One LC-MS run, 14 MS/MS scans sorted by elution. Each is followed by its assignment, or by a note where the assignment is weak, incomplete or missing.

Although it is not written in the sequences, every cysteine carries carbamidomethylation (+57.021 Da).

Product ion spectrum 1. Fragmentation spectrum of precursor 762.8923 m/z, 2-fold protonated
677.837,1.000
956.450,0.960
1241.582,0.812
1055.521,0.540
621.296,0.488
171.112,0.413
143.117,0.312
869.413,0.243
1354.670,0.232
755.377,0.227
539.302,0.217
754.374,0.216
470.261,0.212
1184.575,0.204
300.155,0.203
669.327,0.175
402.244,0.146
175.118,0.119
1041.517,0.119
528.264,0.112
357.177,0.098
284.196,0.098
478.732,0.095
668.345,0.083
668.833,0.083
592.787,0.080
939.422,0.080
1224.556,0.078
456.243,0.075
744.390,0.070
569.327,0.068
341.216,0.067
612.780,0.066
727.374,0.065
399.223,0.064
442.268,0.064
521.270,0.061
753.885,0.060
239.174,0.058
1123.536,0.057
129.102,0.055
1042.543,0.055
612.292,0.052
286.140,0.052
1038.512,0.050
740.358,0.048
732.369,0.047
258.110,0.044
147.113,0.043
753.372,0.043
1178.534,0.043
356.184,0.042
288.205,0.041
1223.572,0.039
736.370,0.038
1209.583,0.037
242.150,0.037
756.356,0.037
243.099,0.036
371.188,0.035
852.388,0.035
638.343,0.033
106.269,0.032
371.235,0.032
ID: AVIGEVSNSEHNLR
Chance of being right: 0.99
Explained peaks: {"175.118": "y1", "288.205": "y2", "402.244": "y3", "539.302": "y4", "668.345": "y5", "755.377": "y6", "869.413": "y7", "956.450": "y8", "478.732": "y8^2+", "1055.521": "y9", "528.264": "y9^2+", "1184.575": "y10", "592.787": "y10^2+", "1241.582": "y11", "621.296": "y11^2+", "1354.670": "y12", "677.837": "y12^2+", "727.374": "y13^2+", "171.112": "b2", "284.196": "b3", "341.216": "b4", "470.261": "b5", "569.327": "b6", "1123.536": "b11", "852.388": "y7-NH3", "939.422": "y8-NH3", "1223.572": "y11-H2O", "1224.556": "y11-NH3", "612.292": "y11-H2O^2+", "612.780": "y11-NH3^2+", "668.833": "y12-H2O^2+", "669.327": "y12-NH3^2+", "638.343": "b7-H2O", "753.372": "b8-NH3", "143.117": "a2", "442.268": "a5", "753.885": "precursor-H2O^2+", "754.374": "precursor-NH3^2+", "286.140": "internal-GEV", "300.155": "internal-IGE", "399.223": "internal-VIGE"}

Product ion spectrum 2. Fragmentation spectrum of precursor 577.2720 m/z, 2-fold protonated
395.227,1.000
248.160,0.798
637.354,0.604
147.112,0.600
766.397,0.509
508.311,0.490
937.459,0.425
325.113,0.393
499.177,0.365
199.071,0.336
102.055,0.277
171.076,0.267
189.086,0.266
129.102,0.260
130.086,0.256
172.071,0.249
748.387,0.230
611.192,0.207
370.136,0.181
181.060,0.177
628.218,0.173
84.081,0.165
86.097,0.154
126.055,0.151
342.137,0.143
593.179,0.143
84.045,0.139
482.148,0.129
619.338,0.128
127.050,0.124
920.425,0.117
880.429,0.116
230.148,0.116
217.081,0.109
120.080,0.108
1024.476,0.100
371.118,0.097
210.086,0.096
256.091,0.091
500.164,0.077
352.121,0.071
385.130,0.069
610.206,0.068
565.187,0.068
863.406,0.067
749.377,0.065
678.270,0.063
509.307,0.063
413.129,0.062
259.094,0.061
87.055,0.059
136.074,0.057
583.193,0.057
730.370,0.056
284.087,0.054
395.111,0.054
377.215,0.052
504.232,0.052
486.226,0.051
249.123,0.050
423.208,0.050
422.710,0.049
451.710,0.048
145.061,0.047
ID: ESGNEEIFTK
Chance of being right: 0.99
Explained peaks: {"147.112": "y1", "248.160": "y2", "395.227": "y3", "508.311": "y4", "637.354": "y5", "766.397": "y6", "937.459": "y8", "217.081": "b2", "129.102": "y1-H2O", "130.086": "y1-NH3", "230.148": "y2-H2O", "377.215": "y3-H2O", "619.338": "y5-H2O", "748.387": "y6-H2O", "863.406": "y7-NH3", "920.425": "y8-NH3", "504.232": "y9-NH3^2+", "199.071": "b2-H2O", "256.091": "b3-H2O", "370.136": "b4-H2O", "371.118": "b4-NH3", "499.177": "b5-H2O", "500.164": "b5-NH3", "628.218": "b6-H2O", "102.055": "a1", "189.086": "a2", "127.050": "internal-SG-H2O", "145.061": "internal-SG", "172.071": "internal-GN", "249.123": "internal-FT", "259.094": "internal-EE", "84.045": "imm. E-H2O", "84.081": "imm. K-NH3", "86.097": "imm. L/I", "87.055": "imm. N", "120.080": "imm. F"}

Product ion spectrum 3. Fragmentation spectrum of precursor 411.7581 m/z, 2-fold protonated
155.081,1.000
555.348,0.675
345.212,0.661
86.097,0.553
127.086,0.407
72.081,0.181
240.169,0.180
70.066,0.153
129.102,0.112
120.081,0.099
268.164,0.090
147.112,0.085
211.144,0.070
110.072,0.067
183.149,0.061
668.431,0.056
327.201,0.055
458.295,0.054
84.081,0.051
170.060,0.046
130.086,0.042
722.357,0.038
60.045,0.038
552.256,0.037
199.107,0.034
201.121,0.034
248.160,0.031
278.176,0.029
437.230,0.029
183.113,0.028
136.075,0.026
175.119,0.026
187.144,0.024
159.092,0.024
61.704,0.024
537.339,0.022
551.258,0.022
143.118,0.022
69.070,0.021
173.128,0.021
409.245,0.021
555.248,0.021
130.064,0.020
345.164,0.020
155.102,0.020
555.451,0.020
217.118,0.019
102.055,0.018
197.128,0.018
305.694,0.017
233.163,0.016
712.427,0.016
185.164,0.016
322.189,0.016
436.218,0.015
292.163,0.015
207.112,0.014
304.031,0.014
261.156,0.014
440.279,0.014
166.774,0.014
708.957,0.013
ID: GPIPLPTK
Chance of being right: 0.99
Explained peaks: {"147.112": "y1", "248.160": "y2", "345.212": "y3", "458.295": "y4", "555.348": "y5", "278.176": "y5^2+", "668.431": "y6", "155.081": "b2", "268.164": "b3", "129.102": "y1-H2O", "130.086": "y1-NH3", "327.201": "y3-H2O", "537.339": "y5-H2O", "127.086": "a2", "240.169": "a3", "183.149": "internal-PI-CO", "199.107": "internal-PT", "211.144": "internal-PI", "409.245": "internal-PLPT", "70.066": "imm. P", "84.081": "imm. K-NH3", "86.097": "imm. L/I"}

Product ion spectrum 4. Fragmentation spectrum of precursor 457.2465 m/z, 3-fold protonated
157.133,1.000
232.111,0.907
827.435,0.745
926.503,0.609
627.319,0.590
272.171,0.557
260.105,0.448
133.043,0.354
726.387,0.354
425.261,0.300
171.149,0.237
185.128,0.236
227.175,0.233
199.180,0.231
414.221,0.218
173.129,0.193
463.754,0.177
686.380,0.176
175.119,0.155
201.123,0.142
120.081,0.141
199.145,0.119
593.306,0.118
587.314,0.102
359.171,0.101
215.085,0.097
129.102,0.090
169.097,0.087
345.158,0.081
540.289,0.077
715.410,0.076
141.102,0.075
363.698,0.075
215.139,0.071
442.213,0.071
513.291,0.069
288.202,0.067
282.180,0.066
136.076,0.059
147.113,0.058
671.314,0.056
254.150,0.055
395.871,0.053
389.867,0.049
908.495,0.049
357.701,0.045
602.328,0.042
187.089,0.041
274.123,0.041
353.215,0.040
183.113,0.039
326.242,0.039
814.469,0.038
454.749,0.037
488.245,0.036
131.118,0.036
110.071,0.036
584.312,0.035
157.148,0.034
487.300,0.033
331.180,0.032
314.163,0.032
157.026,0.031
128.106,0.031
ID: ALCVVTVSDHIR
Chance of being right: 0.99
Explained peaks: {"175.119": "y1", "288.202": "y2", "425.261": "y3", "540.289": "y4", "627.319": "y5", "314.163": "y5^2+", "726.387": "y6", "363.698": "y6^2+", "827.435": "y7", "414.221": "y7^2+", "926.503": "y8", "463.754": "y8^2+", "513.291": "y9^2+", "593.306": "y10^2+", "395.871": "y10^3+", "185.128": "b2", "345.158": "b3", "908.495": "y8-H2O", "454.749": "y8-H2O^2+", "157.133": "a2", "171.149": "internal-VV-CO", "173.129": "internal-VT-CO", "183.113": "internal-VT-H2O", "199.145": "internal-VV", "201.123": "internal-VT", "232.111": "internal-CV-CO", "260.105": "internal-CV", "274.123": "internal-LC", "359.171": "internal-CVV", "110.071": "imm. H", "133.043": "imm. C(cam)"}
Apparently also in the isolation window: LLVVTDPR/2 at m/z 456.78, with b2 227.175, y2 272.171, b3 326.242, y4 488.245, y5 587.314, y6 686.380

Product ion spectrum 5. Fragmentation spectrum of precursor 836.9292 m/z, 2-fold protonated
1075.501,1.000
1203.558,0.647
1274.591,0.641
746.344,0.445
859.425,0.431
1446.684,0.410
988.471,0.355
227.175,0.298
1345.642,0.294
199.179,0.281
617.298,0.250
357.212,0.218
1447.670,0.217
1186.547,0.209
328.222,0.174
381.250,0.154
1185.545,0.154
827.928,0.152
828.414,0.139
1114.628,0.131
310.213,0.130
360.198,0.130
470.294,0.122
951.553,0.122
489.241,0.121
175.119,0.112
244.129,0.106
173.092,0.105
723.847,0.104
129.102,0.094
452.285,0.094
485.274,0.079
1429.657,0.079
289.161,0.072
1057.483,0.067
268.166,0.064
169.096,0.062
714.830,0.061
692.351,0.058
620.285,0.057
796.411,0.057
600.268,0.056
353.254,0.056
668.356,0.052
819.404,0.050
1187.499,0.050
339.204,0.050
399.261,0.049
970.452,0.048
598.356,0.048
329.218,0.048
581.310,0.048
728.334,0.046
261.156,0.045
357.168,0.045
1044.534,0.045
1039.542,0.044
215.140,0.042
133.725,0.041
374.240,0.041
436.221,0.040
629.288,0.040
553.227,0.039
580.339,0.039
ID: ILTAAQSEIEQEANR
Chance of being right: 0.99
Explained peaks: {"175.119": "y1", "289.161": "y2", "360.198": "y3", "489.241": "y4", "617.298": "y5", "746.344": "y6", "859.425": "y7", "988.471": "y8", "1075.501": "y9", "1203.558": "y10", "1274.591": "y11", "1345.642": "y12", "1446.684": "y13", "723.847": "y13^2+", "227.175": "b2", "328.222": "b3", "399.261": "b4", "470.294": "b5", "598.356": "b6", "600.268": "y5-NH3", "728.334": "y6-H2O", "970.452": "y8-H2O", "1057.483": "y9-H2O", "1185.545": "y10-H2O", "1186.547": "y10-NH3", "629.288": "y11-NH3^2+", "1429.657": "y13-NH3", "714.830": "y13-H2O^2+", "310.213": "b3-H2O", "381.250": "b4-H2O", "452.285": "b5-H2O", "580.339": "b6-H2O", "668.356": "b7-NH3", "796.411": "b8-H2O", "1039.542": "b10-NH3", "199.179": "a2", "827.928": "precursor-H2O^2+", "828.414": "precursor-NH3^2+", "173.092": "internal-TA", "215.140": "internal-LT", "244.129": "internal-TAA", "357.212": "internal-LTAA"}

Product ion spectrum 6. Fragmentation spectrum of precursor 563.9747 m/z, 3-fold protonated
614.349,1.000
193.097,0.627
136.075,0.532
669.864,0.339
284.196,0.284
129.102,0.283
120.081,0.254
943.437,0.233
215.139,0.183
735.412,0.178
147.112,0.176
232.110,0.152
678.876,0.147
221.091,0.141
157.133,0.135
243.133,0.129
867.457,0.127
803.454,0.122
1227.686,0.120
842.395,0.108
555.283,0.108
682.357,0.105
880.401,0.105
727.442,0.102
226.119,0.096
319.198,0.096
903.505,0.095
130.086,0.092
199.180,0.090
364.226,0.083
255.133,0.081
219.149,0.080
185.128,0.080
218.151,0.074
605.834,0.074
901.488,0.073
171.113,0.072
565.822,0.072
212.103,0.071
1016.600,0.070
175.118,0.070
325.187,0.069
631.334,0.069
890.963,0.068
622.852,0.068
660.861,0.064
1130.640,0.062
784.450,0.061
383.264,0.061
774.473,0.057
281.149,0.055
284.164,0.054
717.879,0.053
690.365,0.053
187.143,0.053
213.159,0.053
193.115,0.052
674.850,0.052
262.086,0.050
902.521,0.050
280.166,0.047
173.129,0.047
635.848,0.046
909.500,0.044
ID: GYIEPNLEKDLVTAK
Chance of being right: 0.99
Explained peaks: {"147.112": "y1", "218.151": "y2", "319.198": "y3", "774.473": "y7", "903.505": "y8", "1016.600": "y9", "1130.640": "y10", "565.822": "y10^2+", "1227.686": "y11", "614.349": "y11^2+", "678.876": "y12^2+", "735.412": "y13^2+", "221.091": "b2", "129.102": "y1-H2O", "130.086": "y1-NH3", "605.834": "y11-NH3^2+", "669.864": "y12-H2O^2+", "193.097": "a2", "212.103": "internal-PN", "213.159": "internal-LV", "215.139": "internal-IE-CO", "243.133": "internal-IE", "325.187": "internal-PNL", "136.075": "imm. Y"}

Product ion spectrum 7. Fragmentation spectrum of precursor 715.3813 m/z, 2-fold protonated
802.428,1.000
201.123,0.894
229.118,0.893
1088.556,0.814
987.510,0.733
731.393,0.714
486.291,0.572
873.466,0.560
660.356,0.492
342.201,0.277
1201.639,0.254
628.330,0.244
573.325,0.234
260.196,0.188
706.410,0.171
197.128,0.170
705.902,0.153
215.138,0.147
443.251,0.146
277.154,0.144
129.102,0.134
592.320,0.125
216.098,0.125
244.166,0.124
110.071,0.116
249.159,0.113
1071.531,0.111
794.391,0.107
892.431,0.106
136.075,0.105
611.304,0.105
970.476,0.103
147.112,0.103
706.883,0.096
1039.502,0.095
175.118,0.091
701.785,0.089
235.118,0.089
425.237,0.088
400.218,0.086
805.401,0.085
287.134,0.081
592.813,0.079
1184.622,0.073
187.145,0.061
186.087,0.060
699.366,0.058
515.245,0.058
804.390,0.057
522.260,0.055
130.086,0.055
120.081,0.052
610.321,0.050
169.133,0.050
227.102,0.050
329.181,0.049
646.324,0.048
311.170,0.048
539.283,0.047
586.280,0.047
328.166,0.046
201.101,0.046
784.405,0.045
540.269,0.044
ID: DILTNAAASSPELK
Chance of being right: 0.99
Explained peaks: {"147.112": "y1", "260.196": "y2", "486.291": "y4", "573.325": "y5", "660.356": "y6", "731.393": "y7", "802.428": "y8", "873.466": "y9", "987.510": "y10", "1088.556": "y11", "1201.639": "y12", "229.118": "b2", "342.201": "b3", "443.251": "b4", "628.330": "b6", "699.366": "b7", "129.102": "y1-H2O", "130.086": "y1-NH3", "970.476": "y10-NH3", "1071.531": "y11-NH3", "1184.622": "y12-NH3", "592.320": "y12-H2O^2+", "592.813": "y12-NH3^2+", "425.237": "b4-H2O", "539.283": "b5-H2O", "540.269": "b5-NH3", "610.321": "b6-H2O", "611.304": "b6-NH3", "201.123": "a2", "186.087": "internal-NA", "187.145": "internal-LT-CO", "197.128": "internal-LT-H2O", "215.138": "internal-LT", "216.098": "internal-TN", "227.102": "internal-PE", "287.134": "internal-TNA", "311.170": "internal-LTN-H2O", "329.181": "internal-LTN", "400.218": "internal-LTNA"}

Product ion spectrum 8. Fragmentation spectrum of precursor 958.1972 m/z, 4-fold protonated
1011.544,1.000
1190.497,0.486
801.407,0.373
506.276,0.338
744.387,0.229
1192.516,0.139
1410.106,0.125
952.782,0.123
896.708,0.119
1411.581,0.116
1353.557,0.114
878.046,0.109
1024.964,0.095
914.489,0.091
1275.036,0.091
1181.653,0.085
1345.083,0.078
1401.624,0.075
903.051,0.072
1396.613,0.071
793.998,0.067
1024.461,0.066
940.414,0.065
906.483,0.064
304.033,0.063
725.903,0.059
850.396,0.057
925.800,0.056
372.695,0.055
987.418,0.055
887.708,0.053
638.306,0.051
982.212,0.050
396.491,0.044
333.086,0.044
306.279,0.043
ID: STAEGETGHAHGHLEYLEQCGDPATGLPIGPTGDNLK
Chance of being right: 0.60
Explained peaks: {"744.387": "y7", "372.695": "y7^2+", "801.407": "y8", "914.489": "y9", "1011.544": "y10", "506.276": "y10^2+", "1181.653": "y12", "725.903": "y15^2+", "1024.461": "b19^2+", "1190.497": "b22^2+", "793.998": "b22^3+", "1353.557": "b26^2+", "1410.106": "b27^2+", "940.414": "b27^3+", "333.086": "internal-CGD", "1024.964": "b19^2+ iso1"}

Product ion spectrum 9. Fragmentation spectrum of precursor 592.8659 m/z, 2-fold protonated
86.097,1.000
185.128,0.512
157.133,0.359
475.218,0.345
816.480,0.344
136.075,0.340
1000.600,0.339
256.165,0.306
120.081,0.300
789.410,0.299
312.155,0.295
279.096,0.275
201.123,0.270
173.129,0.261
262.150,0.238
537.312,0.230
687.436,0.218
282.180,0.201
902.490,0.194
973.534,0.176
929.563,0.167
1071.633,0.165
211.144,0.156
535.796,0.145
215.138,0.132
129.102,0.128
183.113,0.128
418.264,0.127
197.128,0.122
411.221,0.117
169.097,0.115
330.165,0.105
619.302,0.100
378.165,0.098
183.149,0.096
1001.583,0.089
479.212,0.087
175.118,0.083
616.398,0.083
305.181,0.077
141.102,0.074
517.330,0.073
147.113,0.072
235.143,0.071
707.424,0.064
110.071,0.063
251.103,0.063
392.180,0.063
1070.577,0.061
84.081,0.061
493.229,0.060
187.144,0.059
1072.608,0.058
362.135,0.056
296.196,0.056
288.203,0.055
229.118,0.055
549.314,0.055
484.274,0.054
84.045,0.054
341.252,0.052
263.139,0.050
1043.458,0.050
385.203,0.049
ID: IAALEAVVIASK
Chance of being right: 0.99
Explained peaks: {"147.113": "y1", "305.181": "y3", "418.264": "y4", "517.330": "y5", "616.398": "y6", "687.436": "y7", "816.480": "y8", "929.563": "y9", "1000.600": "y10", "1071.633": "y11", "185.128": "b2", "256.165": "b3", "129.102": "y1-H2O", "157.133": "a2", "84.045": "imm. E-H2O", "84.081": "imm. K-NH3", "86.097": "imm. L/I"}

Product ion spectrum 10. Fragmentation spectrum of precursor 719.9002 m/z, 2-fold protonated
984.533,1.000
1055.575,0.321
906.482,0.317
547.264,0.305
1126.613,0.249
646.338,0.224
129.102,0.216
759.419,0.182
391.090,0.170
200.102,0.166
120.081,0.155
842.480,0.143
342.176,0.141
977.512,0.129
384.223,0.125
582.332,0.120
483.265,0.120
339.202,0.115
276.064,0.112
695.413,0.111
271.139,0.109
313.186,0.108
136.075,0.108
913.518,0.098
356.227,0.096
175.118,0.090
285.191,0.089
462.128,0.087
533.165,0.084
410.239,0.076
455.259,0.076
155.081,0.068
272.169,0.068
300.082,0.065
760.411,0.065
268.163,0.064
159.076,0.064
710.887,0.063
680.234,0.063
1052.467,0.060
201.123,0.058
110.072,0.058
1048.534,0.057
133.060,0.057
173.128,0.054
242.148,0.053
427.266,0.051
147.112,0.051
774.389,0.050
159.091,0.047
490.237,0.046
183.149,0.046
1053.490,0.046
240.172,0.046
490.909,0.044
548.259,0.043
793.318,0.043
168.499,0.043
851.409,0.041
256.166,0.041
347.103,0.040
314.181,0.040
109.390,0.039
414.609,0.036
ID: AGALAAPIEIVEER
Chance of being right: 0.90
Explained peaks: {"175.118": "y1", "774.389": "y6", "984.533": "y8", "1055.575": "y9", "1126.613": "y10", "200.102": "b3", "313.186": "b4", "384.223": "b5", "455.259": "b6", "285.191": "a4", "356.227": "a5", "427.266": "a6", "710.887": "precursor-H2O^2+", "242.148": "internal-GAL", "256.166": "internal-ALA"}

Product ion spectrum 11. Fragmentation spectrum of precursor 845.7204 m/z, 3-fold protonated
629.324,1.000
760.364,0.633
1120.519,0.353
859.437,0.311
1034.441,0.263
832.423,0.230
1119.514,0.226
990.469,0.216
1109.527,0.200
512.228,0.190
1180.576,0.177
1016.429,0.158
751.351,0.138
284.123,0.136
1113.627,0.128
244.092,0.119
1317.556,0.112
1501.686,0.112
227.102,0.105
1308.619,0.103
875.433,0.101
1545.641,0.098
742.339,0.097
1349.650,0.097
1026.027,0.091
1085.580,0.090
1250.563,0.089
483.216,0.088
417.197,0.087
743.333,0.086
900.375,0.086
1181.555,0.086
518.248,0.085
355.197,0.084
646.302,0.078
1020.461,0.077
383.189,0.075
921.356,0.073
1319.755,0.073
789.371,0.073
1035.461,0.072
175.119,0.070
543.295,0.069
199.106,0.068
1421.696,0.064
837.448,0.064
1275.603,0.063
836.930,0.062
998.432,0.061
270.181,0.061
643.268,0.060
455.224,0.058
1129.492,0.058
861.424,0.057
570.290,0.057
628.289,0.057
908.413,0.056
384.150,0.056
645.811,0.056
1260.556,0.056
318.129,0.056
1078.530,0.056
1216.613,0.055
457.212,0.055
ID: TTDVTGACDLPEGVEMVMPGDNVK
Chance of being right: 0.99
Explained peaks: {"629.324": "y6", "760.364": "y7", "859.437": "y8", "990.469": "y9", "1119.514": "y10", "1275.603": "y12", "1501.686": "y14", "751.351": "y14^2+", "318.129": "b3", "417.197": "b4", "518.248": "b5", "646.302": "b7", "921.356": "b9", "1034.441": "b10", "1317.556": "b13", "743.333": "y7-NH3", "742.339": "y14-H2O^2+", "628.289": "b7-H2O", "1016.429": "b10-H2O", "199.106": "internal-PE-CO", "227.102": "internal-PE", "284.123": "internal-PEG", "383.189": "internal-PEGV", "384.150": "internal-PGDN", "483.216": "internal-PGDNV"}

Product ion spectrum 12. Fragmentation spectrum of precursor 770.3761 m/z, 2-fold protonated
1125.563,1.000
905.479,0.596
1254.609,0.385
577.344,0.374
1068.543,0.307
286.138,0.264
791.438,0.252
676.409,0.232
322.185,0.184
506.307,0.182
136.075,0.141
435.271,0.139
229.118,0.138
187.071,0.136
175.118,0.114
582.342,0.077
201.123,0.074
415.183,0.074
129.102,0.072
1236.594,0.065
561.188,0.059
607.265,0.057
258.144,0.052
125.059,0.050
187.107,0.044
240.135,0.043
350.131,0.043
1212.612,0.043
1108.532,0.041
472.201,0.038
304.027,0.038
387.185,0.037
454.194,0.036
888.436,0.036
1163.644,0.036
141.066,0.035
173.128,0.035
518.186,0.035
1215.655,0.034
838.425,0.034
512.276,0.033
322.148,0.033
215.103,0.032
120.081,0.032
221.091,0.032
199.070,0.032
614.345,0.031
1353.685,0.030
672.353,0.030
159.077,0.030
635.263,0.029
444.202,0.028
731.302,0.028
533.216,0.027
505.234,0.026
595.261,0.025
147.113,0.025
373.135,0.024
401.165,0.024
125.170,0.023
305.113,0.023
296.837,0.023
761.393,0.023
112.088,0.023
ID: ADVEGYNDVAALFR
Chance of being right: 0.99
Explained peaks: {"175.118": "y1", "322.185": "y2", "435.271": "y3", "506.307": "y4", "577.344": "y5", "676.409": "y6", "791.438": "y7", "905.479": "y8", "1068.543": "y9", "1125.563": "y10", "1254.609": "y11", "1353.685": "y12", "187.071": "b2", "286.138": "b3", "415.183": "b4", "472.201": "b5", "635.263": "b6", "1108.532": "y10-NH3", "1236.594": "y11-H2O", "454.194": "b5-H2O", "731.302": "b7-H2O", "159.077": "a2", "258.144": "a3", "387.185": "a4", "607.265": "a6", "187.107": "internal-DV-CO", "201.123": "internal-VE-CO", "215.103": "internal-DV", "221.091": "internal-GY", "229.118": "internal-VE", "350.131": "internal-EGY", "401.165": "internal-DVEG", "112.088": "imm. R-NH3", "120.081": "imm. F", "136.075": "imm. Y"}

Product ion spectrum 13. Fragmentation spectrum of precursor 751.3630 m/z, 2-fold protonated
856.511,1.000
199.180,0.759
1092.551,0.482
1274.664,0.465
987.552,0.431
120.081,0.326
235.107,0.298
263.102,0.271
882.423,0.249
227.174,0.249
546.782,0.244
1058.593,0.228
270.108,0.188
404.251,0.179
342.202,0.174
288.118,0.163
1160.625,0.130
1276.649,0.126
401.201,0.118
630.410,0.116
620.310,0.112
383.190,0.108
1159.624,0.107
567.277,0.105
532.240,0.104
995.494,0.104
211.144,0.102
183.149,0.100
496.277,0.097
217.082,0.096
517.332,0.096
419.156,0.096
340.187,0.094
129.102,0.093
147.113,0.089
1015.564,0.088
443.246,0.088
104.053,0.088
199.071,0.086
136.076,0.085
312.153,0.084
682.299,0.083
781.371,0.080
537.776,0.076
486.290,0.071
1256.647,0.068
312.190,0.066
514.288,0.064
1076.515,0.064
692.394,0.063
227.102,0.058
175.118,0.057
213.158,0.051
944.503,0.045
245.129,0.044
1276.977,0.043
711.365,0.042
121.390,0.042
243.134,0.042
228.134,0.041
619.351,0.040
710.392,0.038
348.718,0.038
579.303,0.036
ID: DFFPLTVDYQEK
Chance of being right: 0.99
Explained peaks: {"147.113": "y1", "567.277": "y4", "682.299": "y5", "781.371": "y6", "882.423": "y7", "995.494": "y8", "1092.551": "y9", "546.782": "y9^2+", "263.102": "b2", "620.310": "b5", "129.102": "y1-H2O", "537.776": "y9-H2O^2+", "235.107": "a2", "312.190": "internal-PLT", "120.081": "imm. F", "136.076": "imm. Y"}

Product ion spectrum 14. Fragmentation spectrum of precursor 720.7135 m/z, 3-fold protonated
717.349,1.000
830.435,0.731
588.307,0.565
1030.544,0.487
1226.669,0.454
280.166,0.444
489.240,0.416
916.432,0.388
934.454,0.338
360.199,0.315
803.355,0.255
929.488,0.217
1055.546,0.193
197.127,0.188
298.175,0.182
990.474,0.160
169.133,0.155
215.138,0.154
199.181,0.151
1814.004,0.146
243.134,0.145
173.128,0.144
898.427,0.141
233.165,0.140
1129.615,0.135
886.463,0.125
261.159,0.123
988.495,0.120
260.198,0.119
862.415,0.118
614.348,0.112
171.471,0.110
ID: IFTEDGASIPVTVIEVEANR
Chance of being right: 0.99
Explained peaks: {"360.199": "y3", "489.240": "y4", "588.307": "y5", "717.349": "y6", "830.435": "y7", "1030.544": "y9", "1129.615": "y10", "1226.669": "y11", "261.159": "b2", "934.454": "b9", "803.355": "b8-H2O", "916.432": "b9-H2O", "233.165": "a2", "169.133": "internal-PV-CO", "197.127": "internal-PV", "215.138": "internal-IE-CO", "243.134": "internal-IE", "280.166": "internal-SIP-H2O", "298.175": "internal-SIP"}

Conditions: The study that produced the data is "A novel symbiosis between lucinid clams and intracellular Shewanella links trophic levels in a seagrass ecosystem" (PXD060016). Digestion: trypsin. Acquired on Q Exactive HF with HCD.